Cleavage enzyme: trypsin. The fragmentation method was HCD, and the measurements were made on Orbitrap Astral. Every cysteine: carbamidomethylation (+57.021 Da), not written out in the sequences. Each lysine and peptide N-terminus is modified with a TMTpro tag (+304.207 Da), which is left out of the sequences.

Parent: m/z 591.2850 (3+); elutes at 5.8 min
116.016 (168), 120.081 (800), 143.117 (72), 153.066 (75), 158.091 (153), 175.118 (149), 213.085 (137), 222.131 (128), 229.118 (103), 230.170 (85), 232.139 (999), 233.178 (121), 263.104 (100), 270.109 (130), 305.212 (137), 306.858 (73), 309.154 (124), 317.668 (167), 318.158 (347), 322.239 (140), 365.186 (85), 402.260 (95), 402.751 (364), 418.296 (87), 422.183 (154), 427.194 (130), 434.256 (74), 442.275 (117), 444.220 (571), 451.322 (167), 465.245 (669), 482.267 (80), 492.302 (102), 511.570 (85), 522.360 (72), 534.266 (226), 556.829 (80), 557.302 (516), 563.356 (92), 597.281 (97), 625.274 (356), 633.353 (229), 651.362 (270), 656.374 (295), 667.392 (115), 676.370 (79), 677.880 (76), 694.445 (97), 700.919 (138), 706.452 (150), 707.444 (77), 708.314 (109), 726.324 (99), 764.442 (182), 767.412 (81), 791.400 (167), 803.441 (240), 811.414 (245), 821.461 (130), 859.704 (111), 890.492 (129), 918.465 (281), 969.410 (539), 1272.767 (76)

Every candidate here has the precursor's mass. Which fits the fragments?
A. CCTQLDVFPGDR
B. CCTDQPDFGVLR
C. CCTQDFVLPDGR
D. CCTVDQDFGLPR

Final answer: C, CCTQDFVLPDGR.

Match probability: 99%
Peak labels: y_1 175.12, y_2 232.14, y_4 444.22, y_5 557.30, y_6 656.37, y_7 803.44, y_8 918.47, b_1 465.25, b_2 625.27, b_3 726.32, b_5 969.41, y_1-NH3 158.09, y_4-NH3 427.19, b_3-H2O 708.31, a_2 597.28, int PD 213.09, int DF 263.10, int PDG 270.11, imm F 120.08, intact tag 305.21